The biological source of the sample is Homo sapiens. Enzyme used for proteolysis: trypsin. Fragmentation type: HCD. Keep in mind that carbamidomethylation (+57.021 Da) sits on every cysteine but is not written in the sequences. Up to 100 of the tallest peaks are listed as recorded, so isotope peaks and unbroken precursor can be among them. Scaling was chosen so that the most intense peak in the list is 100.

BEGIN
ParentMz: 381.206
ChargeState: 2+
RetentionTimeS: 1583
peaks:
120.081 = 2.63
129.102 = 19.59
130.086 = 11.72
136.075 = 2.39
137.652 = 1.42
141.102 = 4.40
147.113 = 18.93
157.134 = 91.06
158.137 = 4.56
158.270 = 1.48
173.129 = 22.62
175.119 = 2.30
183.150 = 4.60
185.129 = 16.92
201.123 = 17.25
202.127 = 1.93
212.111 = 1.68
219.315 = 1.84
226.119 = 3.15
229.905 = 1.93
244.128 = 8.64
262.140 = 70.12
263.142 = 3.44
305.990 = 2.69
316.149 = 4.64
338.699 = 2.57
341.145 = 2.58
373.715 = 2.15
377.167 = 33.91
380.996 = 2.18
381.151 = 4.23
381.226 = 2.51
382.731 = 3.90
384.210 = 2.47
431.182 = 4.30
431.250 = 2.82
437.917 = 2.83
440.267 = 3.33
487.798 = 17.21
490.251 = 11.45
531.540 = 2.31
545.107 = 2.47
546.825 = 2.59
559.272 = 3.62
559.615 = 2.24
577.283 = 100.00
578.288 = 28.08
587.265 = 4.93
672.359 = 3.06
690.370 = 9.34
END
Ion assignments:
y(1): 147.113
y(2): 262.140
y(3): 377.167
y(4): 490.251
y(5): 577.283
y(6): 690.370
b(2): 185.129
y(1)-H2O: 129.102
y(1)-NH3: 130.086
y(2)-H2O: 244.128
y(5)-H2O: 559.272
y(6)-H2O: 672.359
a(2): 157.134
internal LS-CO: 173.129
internal LS: 201.123
internal SLD: 316.149
a(2) 13C: 158.137
internal LS 13C: 202.127
y(2) 13C: 263.142
y(5) 13C: 578.288
Proposed peptides:
1. ALSLDDK (99%)
Intensity explained: 83%
Bonds covered: 6 of 6
Protein match: Phosphatidylinositol polyphosphate 5-phosphatase type IV (INPP5E, Q9NRR6)